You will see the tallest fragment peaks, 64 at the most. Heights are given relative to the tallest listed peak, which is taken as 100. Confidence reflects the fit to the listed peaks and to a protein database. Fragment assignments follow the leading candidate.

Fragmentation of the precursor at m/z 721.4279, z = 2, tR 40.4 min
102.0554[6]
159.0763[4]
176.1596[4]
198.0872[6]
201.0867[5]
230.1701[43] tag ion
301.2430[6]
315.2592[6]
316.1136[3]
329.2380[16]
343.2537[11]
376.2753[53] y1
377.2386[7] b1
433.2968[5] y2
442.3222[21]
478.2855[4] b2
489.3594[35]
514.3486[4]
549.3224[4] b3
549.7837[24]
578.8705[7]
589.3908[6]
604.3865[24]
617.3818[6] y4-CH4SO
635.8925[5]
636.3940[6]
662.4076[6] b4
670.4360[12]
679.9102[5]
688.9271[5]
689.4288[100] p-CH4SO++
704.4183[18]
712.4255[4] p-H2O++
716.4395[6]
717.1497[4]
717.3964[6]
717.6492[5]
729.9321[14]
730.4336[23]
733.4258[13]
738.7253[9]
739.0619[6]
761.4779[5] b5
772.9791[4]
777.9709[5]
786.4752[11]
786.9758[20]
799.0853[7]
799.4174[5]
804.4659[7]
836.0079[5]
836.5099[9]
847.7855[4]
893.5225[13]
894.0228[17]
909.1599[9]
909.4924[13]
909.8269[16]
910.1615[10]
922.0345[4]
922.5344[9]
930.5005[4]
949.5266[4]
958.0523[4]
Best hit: (+229.16)-FTALVM(+15.99)TGK(+229.16)
Posterior probability: 0.90
Modified residues: a TMT 6/10/11-plex tag on the N-terminus, oxidation on M6 and a TMT 6/10/11-plex tag on K9
Share of listed intensity explained: 32%
Cleavages seen: 7 of 8
Neutral mass: 1440.841 Da

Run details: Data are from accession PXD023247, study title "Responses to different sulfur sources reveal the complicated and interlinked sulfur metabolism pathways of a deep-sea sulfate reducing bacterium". Derived from Oceanidesulfovibrio marinus. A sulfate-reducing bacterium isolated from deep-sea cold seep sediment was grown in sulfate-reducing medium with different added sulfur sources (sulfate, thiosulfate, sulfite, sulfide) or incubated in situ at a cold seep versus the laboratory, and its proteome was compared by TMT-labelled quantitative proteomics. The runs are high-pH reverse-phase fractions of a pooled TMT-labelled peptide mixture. Digestion of the proteins employed trypsin. The peptide ions were fragmented by HCD; the mass spectrometer was Q Exactive Plus.